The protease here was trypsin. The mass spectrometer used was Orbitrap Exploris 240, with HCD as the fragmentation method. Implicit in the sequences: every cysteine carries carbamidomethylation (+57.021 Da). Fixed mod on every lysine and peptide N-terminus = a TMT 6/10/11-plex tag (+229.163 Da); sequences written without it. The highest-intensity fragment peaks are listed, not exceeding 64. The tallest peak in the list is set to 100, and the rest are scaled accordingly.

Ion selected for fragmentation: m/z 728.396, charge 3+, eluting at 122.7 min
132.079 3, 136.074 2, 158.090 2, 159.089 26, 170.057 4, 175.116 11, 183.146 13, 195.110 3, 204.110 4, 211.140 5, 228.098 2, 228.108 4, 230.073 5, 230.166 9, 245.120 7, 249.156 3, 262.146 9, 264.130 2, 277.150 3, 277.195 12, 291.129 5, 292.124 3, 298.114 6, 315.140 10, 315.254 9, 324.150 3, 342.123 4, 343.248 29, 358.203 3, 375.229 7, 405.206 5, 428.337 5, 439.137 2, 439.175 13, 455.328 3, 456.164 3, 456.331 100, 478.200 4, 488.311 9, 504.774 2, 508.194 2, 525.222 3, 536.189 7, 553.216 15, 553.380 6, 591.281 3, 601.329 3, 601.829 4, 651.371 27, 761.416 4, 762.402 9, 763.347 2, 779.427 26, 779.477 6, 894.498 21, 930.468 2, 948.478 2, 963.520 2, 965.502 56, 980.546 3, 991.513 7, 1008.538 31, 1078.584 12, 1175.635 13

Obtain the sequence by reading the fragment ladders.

The neutral mass of the precursor (m/z 728.396, 3+) is 2182.166 Da.

y-ion ladder, read starting at the C-terminus, from H2O plus a proton (19.018):
y1 175.116: +156.098 = R
y2 262.146: +87.030 = S
y3 375.229: +113.083 = L/I
y4 488.311: +113.082 = L/I
y5 651.371: +163.060 = Y
y6 779.427: +128.056 = Q
y7 965.502: +186.075 = W
y8 1078.584: +113.082 = L/I
y9 1175.635: +97.051 = P
From the last y ion up to MH+: 1007.54 = residues not identified by this step

The b series goes from the N-terminus, and its starting value is a proton (1.007):
b1 343.248: +342.241 = L/I with the terminal +229.16
b2 456.331: +113.083 = L/I
b3 553.380: +97.049 = P
b5 779.477: +226.097 = possibly E + P (order not shown)
b6 894.498: +115.021 = D
b7 1008.538: +114.040 = N

The steps fix LLP[226.097]DNPLWQYLLSR, where a mass stands for residues that they leave open. Read L as L or I.

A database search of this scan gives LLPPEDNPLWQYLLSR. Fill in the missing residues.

The gap of 226.097 is PE, calculated 226.095.
The whole peptide comes to 2182.199 Da, against 2182.166 measured.

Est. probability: 99%
Matched peaks: imm Y at 136.074; y1-NH3 at 158.090; imm W at 159.089; y1 at 175.116; internal LP-CO at 183.146; internal PP at 195.110; internal LP at 211.140; internal DN at 230.073; tag ion at 230.166; y2-NH3 at 245.120; internal YL-CO at 249.156; y2 at 262.146; internal QY-CO at 264.130; internal YL at 277.150; internal QY at 292.124; internal WQ at 315.140; a1 at 315.254; internal PPE at 324.150; internal PED at 342.123; b1 at 343.248; y3-NH3 at 358.203; y3 at 375.229; internal QYL at 405.206; a2 at 428.337; internal PPED at 439.175; internal PEDN at 456.164; b2 at 456.331; internal WQY at 478.200; y4 at 488.311; internal PPEDN at 553.216; b3 at 553.380; internal LWQY at 591.281; y5 at 651.371; y6-H2O at 761.416; y6-NH3 at 762.402; y6 at 779.427; b5 at 779.477; b6 at 894.498; y7-NH3 at 948.478; y7 at 965.502; a7 at 980.546; b7-NH3 at 991.513; b7 at 1008.538; y8 at 1078.584; y9 at 1175.635